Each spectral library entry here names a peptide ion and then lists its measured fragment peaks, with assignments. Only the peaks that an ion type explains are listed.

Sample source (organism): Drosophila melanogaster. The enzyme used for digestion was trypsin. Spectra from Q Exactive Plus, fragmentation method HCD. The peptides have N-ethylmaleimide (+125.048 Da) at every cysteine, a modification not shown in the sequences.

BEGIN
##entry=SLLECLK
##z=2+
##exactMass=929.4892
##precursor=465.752
m/z (Th)|Relative|ion
84.05|3.2|immonium E-18
84.08|10.4|immonium K-17
86.10|89.8|immonium L/I
102.06|4.3|immonium E
129.10|15.2|y1-18
130.09|4.8|y1-17
147.11|13.5|y1
173.13|100.0|a2
199.18|4.4|LL-28 internal
201.12|30.6|b2
215.14|2.2|LE-28 internal
227.18|2.1|LL internal
243.13|4.3|LE internal
260.20|5.3|y2
314.15|2.7|CL-28 internal
342.15|2.9|CL internal
365.69|1.9|y5^2
471.19|7.4|LEC internal
488.25|11.4|y3
599.29|2.9|y4-18
617.30|10.0|y4
730.38|37.8|y5
766.39|3.1|b6-18
END
Assignment confidence: near certain